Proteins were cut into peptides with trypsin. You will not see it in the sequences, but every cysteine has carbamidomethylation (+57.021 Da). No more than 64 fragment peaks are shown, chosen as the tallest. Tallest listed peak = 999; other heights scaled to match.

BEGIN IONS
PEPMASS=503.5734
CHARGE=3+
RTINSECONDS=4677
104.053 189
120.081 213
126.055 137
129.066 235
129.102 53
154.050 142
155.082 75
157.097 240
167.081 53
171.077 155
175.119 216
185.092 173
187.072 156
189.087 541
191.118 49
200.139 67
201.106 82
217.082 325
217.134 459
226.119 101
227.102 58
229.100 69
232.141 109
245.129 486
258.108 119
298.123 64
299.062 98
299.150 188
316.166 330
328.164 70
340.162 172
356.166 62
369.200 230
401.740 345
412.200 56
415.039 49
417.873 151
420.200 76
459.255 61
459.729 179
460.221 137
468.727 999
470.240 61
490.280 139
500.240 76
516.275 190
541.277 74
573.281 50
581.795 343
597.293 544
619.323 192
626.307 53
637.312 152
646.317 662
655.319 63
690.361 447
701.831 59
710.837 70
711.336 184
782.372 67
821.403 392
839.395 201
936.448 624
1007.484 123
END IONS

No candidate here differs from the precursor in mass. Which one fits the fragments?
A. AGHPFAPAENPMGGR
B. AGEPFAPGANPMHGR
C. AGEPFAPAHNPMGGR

AGEPFAPGANPMHGR, labeled B.

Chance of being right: 99%
Annotated peaks:
ion	m/z
M immonium	104.053
F immonium	120.081
b2	129.066
y1	175.119
int. APG	226.119
y2	232.141
b3	258.108
y5++	299.150
int. PFA	316.166
int. PGAN	340.162
y3	369.200
y12+++	417.873
y8++	420.200
y9++	468.727
int. PFAPG	470.240
y4	500.240
int. PFAPGA	541.277
y5	597.293
y12++	626.307
y6	711.336
y7	782.372
y8	839.395
y9	936.448
y10	1007.484